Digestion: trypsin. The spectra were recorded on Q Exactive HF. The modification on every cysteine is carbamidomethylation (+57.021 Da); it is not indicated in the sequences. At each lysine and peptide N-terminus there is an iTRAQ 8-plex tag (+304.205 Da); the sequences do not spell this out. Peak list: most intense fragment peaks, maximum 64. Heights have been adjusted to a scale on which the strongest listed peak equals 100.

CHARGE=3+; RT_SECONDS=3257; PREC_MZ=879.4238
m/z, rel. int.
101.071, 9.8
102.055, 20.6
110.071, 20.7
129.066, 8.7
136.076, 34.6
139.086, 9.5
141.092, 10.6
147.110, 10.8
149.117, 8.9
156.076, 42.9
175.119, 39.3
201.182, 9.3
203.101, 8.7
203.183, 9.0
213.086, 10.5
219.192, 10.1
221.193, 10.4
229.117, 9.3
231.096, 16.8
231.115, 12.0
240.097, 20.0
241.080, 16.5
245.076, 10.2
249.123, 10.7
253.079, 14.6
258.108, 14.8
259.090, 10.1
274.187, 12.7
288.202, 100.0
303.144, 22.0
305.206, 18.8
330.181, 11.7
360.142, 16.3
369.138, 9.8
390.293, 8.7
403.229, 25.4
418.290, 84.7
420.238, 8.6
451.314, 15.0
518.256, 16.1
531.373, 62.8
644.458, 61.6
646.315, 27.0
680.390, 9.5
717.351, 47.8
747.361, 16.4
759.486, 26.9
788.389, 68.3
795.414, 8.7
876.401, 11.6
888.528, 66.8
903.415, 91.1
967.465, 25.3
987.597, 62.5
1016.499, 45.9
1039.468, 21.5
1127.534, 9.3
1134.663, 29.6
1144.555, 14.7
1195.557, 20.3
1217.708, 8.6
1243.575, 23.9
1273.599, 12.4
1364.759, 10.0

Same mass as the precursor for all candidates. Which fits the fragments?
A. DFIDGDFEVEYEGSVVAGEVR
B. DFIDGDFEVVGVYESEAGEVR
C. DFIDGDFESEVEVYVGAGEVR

Choice B, DFIDGDFEVVGVYESEAGEVR. Series b and y, matched ions: 8 for A, 12 for B and 8 for C.

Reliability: 99%
Ion assignments: 102.055 is immonium E, 136.076 is immonium Y, 175.119 is y1, 274.187 is y2, 403.229 is y3, 420.238 is b1, 680.390 is b3, 747.361 is y7, 795.414 is b4, 876.401 is y8, 967.465 is b6, 1039.468 is y9, 1195.557 is y11, 1243.575 is b8